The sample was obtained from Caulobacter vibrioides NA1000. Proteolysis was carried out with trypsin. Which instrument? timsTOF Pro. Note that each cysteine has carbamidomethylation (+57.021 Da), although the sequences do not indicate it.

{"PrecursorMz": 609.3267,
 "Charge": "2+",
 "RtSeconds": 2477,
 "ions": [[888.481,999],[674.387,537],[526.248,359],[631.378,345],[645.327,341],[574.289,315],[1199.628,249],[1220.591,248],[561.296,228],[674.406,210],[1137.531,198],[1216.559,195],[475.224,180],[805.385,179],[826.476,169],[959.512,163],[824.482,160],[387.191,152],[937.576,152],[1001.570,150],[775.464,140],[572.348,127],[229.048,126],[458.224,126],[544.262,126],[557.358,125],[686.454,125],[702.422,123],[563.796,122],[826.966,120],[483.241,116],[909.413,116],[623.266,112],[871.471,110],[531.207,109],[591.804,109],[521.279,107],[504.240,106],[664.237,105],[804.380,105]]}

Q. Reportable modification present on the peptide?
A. The answer is yes: oxidation on M7.

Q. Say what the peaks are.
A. 561.296 (y5), 674.387 (y6), 888.481 (y8), 1001.570 (y9), 544.262 (b5), 804.380 (b7), 824.482 (y8-CH4SO), 871.471 (y8-NH3), 526.248 (b5-H2O), 475.224 (internal-DVLM[Oxidation])

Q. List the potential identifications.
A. DTIDVLM[Oxidation]VAPK
Posterior probability: 99%

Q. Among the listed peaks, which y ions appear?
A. y5, y6, y8 and y9.

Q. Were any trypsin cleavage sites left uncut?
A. No site was missed.

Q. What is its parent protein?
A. Ketol-acid reductoisomerase (NADP(+)) (ilvC, B8GXW2), residues 121 to 131.

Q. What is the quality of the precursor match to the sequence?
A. That is an error of +1.2 ppm, since the calculated m/z is 609.3259.